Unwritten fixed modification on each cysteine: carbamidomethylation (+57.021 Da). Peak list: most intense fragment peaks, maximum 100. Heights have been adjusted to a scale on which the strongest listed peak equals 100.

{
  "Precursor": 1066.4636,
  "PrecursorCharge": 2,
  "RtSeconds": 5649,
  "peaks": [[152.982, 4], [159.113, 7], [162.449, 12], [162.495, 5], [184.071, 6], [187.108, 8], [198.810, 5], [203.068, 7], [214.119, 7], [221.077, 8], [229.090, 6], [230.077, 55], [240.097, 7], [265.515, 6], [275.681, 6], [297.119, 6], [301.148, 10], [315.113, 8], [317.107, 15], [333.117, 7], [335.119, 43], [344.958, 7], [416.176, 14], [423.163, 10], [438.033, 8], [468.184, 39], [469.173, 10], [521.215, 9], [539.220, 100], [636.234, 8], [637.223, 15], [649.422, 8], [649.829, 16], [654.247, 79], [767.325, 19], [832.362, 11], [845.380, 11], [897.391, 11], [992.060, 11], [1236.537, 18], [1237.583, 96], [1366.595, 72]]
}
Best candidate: [-17.0265]-QQGGNADLENKVENMSVNDS (confident)
Formula: C84H134N26O37S; Calculated mass: 2130.9124 Da; Precursor mass error: +0.1 ppm; Backbone bonds with an ion: 11 of 19; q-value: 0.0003; Order not fixed by the main ion series: Q1-Q2, G4-N5, N10-V12, E13-M15, S16-V17, D19-S20
Marked peaks:
  221.077 y2
  335.119 y3
  521.215 y5
  1236.537 y11
  240.097 b2
  297.119 b3
  468.184 b5
  539.220 b6
  654.247 b7
  767.325 b8
  1237.583 b12
  203.068 y2-H2O
  317.107 y3-H2O
  416.176 y4-H2O
  636.234 b7-H2O
  637.223 b7-NH3
  159.113 int(SV-CO)
  187.108 int(SV)
  214.119 int(VN)
  230.077 int(ND)
  301.148 int(SVN)

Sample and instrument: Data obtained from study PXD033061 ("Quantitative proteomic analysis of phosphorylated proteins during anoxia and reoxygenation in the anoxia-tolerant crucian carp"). Organism(s): Carassius carassius. The sample: material: brain; extract: phosphopeptides (TiO2 enrichment). The protease used was trypsin. Spectrometer: Q Exactive.